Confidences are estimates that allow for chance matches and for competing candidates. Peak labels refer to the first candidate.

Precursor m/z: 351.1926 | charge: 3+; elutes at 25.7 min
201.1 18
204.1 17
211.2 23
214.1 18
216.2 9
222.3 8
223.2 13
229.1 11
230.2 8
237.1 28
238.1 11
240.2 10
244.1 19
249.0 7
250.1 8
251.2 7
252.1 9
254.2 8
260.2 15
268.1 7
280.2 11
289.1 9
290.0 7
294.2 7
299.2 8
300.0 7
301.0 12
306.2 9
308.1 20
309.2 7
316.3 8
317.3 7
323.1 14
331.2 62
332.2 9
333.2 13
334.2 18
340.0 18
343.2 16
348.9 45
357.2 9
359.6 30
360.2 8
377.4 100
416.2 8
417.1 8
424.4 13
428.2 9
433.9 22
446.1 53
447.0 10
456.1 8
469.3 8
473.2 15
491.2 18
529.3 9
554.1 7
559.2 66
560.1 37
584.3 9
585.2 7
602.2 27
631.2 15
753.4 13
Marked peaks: {"y5(2+)": 280.2, "b3": 299.2, "y3": 331.2, "y6(2+)": 348.9, "y7(2+)": 377.4, "y8(2+)": 433.9, "y4": 446.1, "y4 13C": 447.0, "y9(2+)": 469.3, "y5": 559.2, "y7": 753.4}
Sequences that fit:
1. NALGHLDGVR (tentative, 50%)
2. NALGHIDGVR (tentative, 50%)
Mass alone cannot separate the I and L versions.
Measured neutral mass: 1050.556 Da

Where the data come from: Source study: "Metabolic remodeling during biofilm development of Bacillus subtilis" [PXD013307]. The sample analysed here came from Bacillus subtilis subsp. subtilis NCIB 3610 = ATCC 6051 = DSM 10. Conditions of this sample: strain: NCIB 3610; material: pellicle biofilm cells; time: 28 h. Cleaved with trypsin. The peptide ions were fragmented by HCD. Fragments were measured at unit resolution, so match them within 0.5 m/z.